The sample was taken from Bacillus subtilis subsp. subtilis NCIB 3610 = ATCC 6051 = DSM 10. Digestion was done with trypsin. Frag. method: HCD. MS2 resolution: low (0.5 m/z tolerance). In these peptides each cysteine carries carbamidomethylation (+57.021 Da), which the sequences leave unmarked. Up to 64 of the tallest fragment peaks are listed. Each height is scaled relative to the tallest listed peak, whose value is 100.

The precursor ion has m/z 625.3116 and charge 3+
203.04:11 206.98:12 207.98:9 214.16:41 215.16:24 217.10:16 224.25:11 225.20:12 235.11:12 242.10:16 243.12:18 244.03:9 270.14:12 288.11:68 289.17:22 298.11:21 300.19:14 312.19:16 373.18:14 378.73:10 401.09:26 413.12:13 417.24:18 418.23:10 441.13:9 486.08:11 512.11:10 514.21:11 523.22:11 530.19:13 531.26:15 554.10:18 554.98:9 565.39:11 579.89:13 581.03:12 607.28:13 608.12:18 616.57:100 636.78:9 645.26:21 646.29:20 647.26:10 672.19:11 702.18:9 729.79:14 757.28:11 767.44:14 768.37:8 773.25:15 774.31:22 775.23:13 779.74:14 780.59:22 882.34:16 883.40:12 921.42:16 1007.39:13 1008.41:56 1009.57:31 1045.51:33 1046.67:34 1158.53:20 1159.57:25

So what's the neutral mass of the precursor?
Taking the proton mass 1.00728 off the m/z and then multiplying by 3 gives 1872.913 Da.

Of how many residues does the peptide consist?
16 residues long.

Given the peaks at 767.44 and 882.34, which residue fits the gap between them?
The difference is 114.90, which corresponds to aspartate (D), residue mass 115.03.

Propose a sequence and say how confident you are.
DSLTDAIIYDSDYVRK
Match confidence: 0.99

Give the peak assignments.
565.39 y4+
767.44 y6+ +SD
882.34 y7+ +D
1045.51 y8+ +Y
523.22 y8++
1158.53 y9+ +I
579.89 y9++
672.19 y11++ +AI
203.04 b2+ +DS
417.24 b4+ +LT
298.11 b3-H2O+
288.11 a3+
514.21 b5-H2O+ or y8-H2O++
768.37 y6+ iso1

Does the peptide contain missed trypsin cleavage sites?
Missed cleavages: 1; C-terminal to R15.